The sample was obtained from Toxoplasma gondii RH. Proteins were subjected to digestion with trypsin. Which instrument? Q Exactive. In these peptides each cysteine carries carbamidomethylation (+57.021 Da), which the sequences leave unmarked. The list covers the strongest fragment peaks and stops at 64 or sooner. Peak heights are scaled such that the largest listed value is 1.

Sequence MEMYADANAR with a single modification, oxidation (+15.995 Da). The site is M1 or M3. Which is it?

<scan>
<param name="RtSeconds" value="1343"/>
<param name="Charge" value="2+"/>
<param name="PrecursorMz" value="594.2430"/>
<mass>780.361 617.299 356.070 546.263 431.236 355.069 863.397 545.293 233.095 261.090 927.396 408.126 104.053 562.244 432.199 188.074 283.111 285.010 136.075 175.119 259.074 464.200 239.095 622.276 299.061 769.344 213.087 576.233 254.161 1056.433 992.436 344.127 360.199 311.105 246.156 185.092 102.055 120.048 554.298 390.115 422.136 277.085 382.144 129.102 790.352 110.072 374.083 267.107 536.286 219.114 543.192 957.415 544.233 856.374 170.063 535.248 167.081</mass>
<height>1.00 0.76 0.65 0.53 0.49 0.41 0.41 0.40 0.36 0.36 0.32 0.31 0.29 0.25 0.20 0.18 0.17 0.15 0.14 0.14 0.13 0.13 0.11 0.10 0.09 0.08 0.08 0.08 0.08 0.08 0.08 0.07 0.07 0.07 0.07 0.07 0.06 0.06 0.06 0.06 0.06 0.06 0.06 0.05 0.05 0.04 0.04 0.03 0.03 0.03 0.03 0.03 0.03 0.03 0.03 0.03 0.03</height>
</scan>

Position of the modification: M3. Written out: MEM(ox)YADANAR. With the modification on M3 there is a fit to b2 at 261.090, y8++ at 464.200 and y8 at 927.396; with it on M1 there is not.

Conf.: very high
Fragment assignments: y1 at 175.119; y2 at 246.156; y3 at 360.199; y4 at 431.236; y5 at 546.263; y6 at 617.299; y7 at 780.361; y8 at 927.396; y8++ at 464.200; y9 at 1056.433; b2 at 261.090; b3 at 408.126; y8-CH4SO at 863.397; y9-CH4SO at 992.436; b3-CH4SO at 344.127; b3-H2O at 390.115; a2 at 233.095; p-CH4SO++ at 562.244; int EM(ox)-H2O at 259.074; int EM(ox) at 277.085; int M(ox)Y-CO at 283.111; int M(ox)Y at 311.105; int M(ox)YA at 382.144; immonium E at 102.055; immonium M at 104.053; immonium Y at 136.075